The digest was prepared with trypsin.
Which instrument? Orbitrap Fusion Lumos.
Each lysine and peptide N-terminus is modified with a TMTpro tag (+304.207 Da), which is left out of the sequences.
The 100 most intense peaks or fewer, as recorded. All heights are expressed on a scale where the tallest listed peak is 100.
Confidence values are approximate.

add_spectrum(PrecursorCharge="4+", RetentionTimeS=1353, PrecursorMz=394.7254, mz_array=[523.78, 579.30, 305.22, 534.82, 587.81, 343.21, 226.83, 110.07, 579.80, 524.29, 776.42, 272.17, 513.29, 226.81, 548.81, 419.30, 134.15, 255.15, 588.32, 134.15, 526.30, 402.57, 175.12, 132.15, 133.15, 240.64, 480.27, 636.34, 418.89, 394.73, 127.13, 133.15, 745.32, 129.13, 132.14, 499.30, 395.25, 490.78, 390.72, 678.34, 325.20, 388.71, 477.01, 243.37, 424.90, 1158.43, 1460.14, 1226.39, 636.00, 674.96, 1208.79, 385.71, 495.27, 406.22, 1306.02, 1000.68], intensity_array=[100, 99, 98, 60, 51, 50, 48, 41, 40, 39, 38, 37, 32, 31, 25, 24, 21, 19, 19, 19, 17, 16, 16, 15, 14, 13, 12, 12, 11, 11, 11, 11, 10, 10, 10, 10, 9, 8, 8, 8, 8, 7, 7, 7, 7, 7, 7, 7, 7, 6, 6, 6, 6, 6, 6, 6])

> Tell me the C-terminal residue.
Arginine (R).

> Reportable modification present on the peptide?
No, there is none to report.

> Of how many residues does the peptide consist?
12 residues in total.

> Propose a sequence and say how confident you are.
* PQGGRPQAHAPR	0.99

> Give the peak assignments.
immonium H 110.07, reporter 127.13, reporter 129.13, reporter 132.14, reporter 132.15, reporter 133.15, reporter 133.15, reporter 134.15, reporter 134.15, y1 175.12, y4^2 240.64, y2-17 255.15, y2 272.17, intact tag 305.22, y3-18 325.20, y3 343.21, y7^2 388.71, precursor^4 394.73, y4 480.27, y9^2 495.27, b7^2 513.29, y10^2 523.78, y10^2 M+1 524.29, b8^2 548.81, y11-17^2 579.30, y11-17^2 M+1 579.80, y11^2 587.81, y11^2 M+1 588.32, y7 776.42